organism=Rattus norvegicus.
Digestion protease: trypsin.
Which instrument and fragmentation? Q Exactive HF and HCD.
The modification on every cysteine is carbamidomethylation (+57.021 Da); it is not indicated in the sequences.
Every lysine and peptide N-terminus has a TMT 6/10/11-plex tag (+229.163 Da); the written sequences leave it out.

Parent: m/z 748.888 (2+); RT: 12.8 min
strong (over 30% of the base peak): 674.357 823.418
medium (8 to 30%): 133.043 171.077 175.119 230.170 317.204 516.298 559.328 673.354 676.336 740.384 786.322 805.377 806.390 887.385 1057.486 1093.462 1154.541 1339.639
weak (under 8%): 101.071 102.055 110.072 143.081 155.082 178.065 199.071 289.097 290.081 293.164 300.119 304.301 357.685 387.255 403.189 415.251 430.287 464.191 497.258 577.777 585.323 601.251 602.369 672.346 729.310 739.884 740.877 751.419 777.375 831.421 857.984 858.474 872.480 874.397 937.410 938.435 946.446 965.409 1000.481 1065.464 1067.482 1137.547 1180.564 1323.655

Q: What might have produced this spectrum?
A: {"SLEDPQTHANR": "almost certain"}

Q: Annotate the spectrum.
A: 674.36 -> b4 | 823.42 -> y7 | 230.17 -> tag ion | 175.12 -> y1 | 740.38 -> precursor-17^2 | 559.33 -> b3 | 806.39 -> y7-17 | 317.20 -> b1 | 739.88 -> precursor-18^2 | 101.07 -> imm. Q | 102.06 -> imm. E | 430.29 -> b2 | 938.44 -> y8 | 110.07 -> imm. H | 1067.48 -> y9 | 1180.56 -> y10 | 497.26 -> y4

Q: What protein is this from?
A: Heat shock protein HSP 90-alpha (Hsp90aa1, P82995), residues 678 to 688 (not unique: other genes encoding it, 2).

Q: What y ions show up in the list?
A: y1, y4, y7, y8, y9 and y10.